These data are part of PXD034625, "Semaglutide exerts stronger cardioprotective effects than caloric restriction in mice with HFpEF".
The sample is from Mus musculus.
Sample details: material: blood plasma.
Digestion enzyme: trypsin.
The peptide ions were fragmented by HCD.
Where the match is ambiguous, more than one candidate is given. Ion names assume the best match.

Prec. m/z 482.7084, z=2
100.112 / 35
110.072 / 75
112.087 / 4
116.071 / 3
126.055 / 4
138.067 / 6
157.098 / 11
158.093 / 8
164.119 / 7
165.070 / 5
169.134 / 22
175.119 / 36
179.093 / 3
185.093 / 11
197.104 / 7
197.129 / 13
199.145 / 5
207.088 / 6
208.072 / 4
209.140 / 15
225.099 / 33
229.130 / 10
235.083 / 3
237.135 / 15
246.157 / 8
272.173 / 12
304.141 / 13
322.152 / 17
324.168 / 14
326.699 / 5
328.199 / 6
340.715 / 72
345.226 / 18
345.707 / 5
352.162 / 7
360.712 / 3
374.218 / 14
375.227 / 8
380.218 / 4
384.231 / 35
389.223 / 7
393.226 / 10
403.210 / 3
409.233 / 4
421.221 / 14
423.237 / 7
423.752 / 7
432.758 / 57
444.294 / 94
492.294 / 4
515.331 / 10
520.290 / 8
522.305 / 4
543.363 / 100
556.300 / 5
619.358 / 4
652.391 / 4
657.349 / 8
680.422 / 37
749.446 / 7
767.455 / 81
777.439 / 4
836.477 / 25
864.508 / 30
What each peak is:
  175.12 y1 +R
  272.17 y2 +P
  409.23 y3 +H
  556.30 y4 +F
  657.35 y5 +T
  158.09 y1-NH3
  110.07 immonium H
  112.09 immonium R-NH3
Likeliest peptide: M[+15.9949]C[+57.0215]TFHPR 90%
Elemental formula: C40H61N13O11S2
Precursor mass error: -3.4 ppm
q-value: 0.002